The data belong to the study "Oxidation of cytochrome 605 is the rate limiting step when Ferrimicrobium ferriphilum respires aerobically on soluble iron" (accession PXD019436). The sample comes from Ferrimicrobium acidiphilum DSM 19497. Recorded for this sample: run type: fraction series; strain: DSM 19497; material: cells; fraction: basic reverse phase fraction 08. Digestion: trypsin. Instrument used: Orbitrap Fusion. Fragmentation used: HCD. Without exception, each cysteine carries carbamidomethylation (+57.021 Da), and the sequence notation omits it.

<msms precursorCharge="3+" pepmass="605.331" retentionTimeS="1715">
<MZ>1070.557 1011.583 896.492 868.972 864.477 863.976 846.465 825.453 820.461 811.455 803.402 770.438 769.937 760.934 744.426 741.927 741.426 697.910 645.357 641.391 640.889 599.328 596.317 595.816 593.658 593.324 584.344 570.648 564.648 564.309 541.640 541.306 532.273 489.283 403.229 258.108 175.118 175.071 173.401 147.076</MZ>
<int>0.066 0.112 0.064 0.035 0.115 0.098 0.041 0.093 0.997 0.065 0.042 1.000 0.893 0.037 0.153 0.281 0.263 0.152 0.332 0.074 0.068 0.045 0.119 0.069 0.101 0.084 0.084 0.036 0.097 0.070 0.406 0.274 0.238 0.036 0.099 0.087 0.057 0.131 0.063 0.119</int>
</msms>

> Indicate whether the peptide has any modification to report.
None to report.

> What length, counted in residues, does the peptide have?
17 residues long.

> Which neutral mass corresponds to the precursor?
The expression (m/z − 1.00728) × 3 evaluates to 1812.971 Da.

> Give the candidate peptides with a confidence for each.
1. SSTGSNLRPAVVLEVER, probability 0.99

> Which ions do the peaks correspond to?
{"147.076": "a2", "175.071": "b2", "175.118": "y1", "258.108": "b3-18", "403.229": "y3", "532.273": "y4", "584.344": "y10^2", "599.328": "prec-18^3", "640.889": "y11^2", "641.391": "y11^2 M+1", "645.357": "y5", "697.910": "y12^2", "741.426": "y13^2", "741.927": "y13^2 M+1", "744.426": "y6", "760.934": "y14-18^2", "769.937": "y14^2", "770.438": "y14^2 M+1", "803.402": "b8", "811.455": "y15-18^2", "820.461": "y15^2", "863.976": "y16^2", "864.477": "y16^2 M+1", "1011.583": "y9", "1070.557": "b11"}